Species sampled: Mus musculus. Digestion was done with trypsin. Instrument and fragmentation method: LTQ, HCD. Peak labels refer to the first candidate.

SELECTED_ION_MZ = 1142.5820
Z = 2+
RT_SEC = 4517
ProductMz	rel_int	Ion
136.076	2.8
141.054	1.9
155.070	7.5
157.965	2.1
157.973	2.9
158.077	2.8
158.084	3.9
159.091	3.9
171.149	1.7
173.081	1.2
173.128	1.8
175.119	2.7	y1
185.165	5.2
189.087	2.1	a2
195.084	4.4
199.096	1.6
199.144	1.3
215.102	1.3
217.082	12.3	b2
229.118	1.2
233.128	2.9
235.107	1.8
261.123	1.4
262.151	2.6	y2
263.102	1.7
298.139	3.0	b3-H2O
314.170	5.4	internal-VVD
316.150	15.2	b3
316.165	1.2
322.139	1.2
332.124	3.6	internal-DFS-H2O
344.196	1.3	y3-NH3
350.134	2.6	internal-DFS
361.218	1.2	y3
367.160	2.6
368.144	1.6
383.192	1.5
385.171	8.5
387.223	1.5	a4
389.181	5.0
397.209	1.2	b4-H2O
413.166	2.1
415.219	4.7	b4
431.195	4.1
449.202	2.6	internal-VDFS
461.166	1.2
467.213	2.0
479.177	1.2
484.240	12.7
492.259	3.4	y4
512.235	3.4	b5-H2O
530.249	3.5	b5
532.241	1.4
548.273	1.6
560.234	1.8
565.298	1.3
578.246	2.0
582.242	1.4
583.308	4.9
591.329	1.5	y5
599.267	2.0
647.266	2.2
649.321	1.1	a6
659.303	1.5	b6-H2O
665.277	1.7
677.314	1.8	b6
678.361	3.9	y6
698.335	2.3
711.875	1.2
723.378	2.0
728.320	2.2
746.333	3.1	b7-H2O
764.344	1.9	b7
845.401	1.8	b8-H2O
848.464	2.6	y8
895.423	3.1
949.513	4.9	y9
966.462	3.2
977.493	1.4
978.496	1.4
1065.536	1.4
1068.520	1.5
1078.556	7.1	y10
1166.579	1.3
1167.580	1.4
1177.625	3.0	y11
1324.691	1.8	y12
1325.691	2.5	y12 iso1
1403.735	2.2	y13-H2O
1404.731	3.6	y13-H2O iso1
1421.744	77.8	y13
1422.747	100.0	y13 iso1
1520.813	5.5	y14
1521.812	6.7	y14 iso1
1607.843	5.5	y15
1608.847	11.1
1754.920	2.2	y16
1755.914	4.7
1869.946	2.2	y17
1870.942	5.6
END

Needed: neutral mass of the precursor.
In daltons, 2283.149, from (m/z − 1.00728) × 2.

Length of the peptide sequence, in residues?
Its length is 21 residues.

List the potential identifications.
1. SEVVDFSVPFVETGISVMVSR	very strong, 99%

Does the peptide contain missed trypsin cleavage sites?
No site was missed.

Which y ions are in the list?
y1, y2, y3, y4, y5, y6, y8, y9, y10, y11, y12, y13, y14, y15, y16 and y17.